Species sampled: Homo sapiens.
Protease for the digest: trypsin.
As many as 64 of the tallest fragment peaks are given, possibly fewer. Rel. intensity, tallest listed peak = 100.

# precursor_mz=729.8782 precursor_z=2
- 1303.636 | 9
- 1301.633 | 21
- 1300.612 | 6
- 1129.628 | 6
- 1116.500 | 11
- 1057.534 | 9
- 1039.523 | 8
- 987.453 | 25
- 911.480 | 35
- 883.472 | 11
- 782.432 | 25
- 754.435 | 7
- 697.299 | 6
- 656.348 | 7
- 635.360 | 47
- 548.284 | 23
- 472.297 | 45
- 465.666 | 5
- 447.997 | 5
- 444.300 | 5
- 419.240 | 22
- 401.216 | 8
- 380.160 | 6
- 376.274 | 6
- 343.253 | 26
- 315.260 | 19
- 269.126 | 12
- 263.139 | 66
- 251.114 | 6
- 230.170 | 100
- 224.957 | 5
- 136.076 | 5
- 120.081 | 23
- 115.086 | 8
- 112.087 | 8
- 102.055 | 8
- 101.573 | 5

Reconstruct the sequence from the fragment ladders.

A neutral mass of 1457.742 Da follows from the precursor at m/z 729.8782 with charge 2+.

From a start of water plus a proton (19.018), the y ions read from the C-terminal end:
y2 263.139: +244.121 = a gap that could be F + P, or L/I + M
y3 419.240: +156.101 = R
y4 548.284: +129.044 = E
y? 987.453: +439.169 = a gap, not read here
y? 1116.500: +129.047 = E
Subtract the last y ion from the whole peptide (MH+): 342.25 = L/I with the terminal +229.16

b series, N-terminal residue first, counted from a proton (1.007):
b1 343.253: +342.246 = L/I with the terminal +229.16
b2 472.297: +129.044 = E
b3 635.360: +163.063 = Y
b4 782.432: +147.072 = F
b5 911.480: +129.048 = E

Partial sequence: [+229.1629]-LEYFEER(244.121 Da). Leu and Ile weigh the same, so both are written L.

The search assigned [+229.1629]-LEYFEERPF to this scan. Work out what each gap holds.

- PF: calculated 244.121, observed 244.121
Whole peptide: calculated 1457.739 Da, measured 1457.742.

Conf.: 0.99
Interpreted peaks:
263.14	y2 +PF
419.24	y3 +R
548.28	y4 +E
987.45	y7 +YFE
1116.50	y8 +E
343.25	b1 +[+229.1629]-L
472.30	b2 +E
635.36	b3 +Y
782.43	b4 +F
911.48	b5 +E
315.26	a1
444.30	a2
754.44	a4
883.47	a5
102.06	E immonium
112.09	R-NH3 immonium
120.08	F immonium
136.08	Y immonium
230.17	cleaved tag